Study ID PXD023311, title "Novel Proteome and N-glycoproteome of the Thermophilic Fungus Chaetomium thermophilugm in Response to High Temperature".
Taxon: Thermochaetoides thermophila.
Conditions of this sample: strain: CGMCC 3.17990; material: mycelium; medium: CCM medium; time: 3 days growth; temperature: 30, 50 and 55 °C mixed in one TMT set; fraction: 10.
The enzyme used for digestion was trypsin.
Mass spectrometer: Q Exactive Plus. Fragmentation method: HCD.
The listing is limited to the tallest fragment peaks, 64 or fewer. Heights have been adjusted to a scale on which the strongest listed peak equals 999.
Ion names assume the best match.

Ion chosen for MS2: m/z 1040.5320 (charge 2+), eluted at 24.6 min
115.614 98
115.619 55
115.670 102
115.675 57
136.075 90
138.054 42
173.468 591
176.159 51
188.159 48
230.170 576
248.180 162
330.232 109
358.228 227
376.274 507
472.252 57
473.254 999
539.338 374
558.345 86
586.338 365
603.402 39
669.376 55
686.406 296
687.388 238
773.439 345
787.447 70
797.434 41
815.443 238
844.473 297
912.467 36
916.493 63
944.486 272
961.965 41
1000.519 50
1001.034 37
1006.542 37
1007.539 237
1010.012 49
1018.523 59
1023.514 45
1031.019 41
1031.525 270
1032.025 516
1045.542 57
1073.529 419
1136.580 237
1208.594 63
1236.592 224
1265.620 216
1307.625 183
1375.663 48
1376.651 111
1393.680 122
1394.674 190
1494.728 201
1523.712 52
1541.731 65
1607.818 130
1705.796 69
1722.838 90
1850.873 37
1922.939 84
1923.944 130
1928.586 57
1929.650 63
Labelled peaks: 376.274 is y1 +K[TMT6plex], 539.338 is y2 +Y, 686.406 is y3 +F, 773.439 is y4 +S, 844.473 is y5 +A, 1007.539 is y6 +Y, 1136.580 is y7 +E, 1265.620 is y8 +E, 1393.680 is y9 +Q, 1494.728 is y10 +T, 1607.818 is y11 +I, 1722.838 is y12 +D, 358.228 is b1 +[TMT6plex]-Q, 473.254 is b2 +D, 586.338 is b3 +I, 687.388 is b4 +T, 815.443 is b5 +Q, 944.486 is b6 +E, 1073.529 is b7 +E, 1236.592 is b8 +Y, 1307.625 is b9 +A, 1541.731 is b11 +SF, 1375.663 is y9-H2O, 669.376 is b4-H2O, 797.434 is b5-H2O, 1376.651 is b10-H2O, 1523.712 is b11-H2O, 330.232 is a1, 558.345 is a3, 787.447 is a5, 916.493 is a6, 1208.594 is a8, 1031.525 is parent-H2O 2+, 1032.025 is parent-NH3 2+, 136.075 is immonium Y, 230.170 is intact tag, 1394.674 is y9 iso1
Proposed peptide: [TMT6plex]-QDITQEEYASFYK[TMT6plex] (0.99)
Modified residues: a TMT 6/10/11-plex tag on the N-terminus and a TMT 6/10/11-plex tag on K13 | Error: -3.5 ppm | Share of listed intensity explained: 80% | Backbone bonds with an ion: 12 of 12 | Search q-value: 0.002 | Source protein: Heat shock protein hsp90-like protein (CTHT_0068330, G0SH15) | Taxon: Chaetomium thermophilum | Observed mass: 2079.049 Da | Termini: one end was not made by the enzyme